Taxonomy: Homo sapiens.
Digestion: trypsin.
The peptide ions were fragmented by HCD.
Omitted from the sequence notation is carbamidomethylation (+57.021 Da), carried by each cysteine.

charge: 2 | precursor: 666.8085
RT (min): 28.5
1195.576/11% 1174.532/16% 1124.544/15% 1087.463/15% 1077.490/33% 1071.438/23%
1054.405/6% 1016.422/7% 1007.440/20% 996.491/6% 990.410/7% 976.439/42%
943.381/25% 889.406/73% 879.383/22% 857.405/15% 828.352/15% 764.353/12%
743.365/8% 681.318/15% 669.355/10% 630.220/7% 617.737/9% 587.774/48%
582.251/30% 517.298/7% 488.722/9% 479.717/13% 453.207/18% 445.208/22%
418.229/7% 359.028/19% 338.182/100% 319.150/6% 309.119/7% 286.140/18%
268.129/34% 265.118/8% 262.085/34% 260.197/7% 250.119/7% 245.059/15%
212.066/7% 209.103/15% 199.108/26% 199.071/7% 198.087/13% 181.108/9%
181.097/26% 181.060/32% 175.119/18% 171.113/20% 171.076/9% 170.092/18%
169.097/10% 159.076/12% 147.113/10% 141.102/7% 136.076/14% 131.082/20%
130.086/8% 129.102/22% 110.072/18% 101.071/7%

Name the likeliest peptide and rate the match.
SAPTSPCDQEIK 0.99

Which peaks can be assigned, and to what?
imm Q 101.071; y1-H2O 129.102; y1-NH3 130.086; a2 131.082; y1 147.113; b2 159.076; y2 260.197; internal-PTS-H2O 268.129; internal-PTS 286.140; y7++ 445.208; y8-H2O++ 479.717; y8++ 488.722; y4 517.298; y10++ 587.774; internal-PCDQE 630.220; y7 889.406; y8 976.439; y9 1077.490; y10 1174.532

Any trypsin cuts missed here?
No missed sites.

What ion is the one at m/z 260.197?
m/z: 260.197 | Ion: y2 | Description: the last 2 residues (IK), charge 1+

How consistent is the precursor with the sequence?
-0.2 ppm, based on a calculated m/z of 666.8086.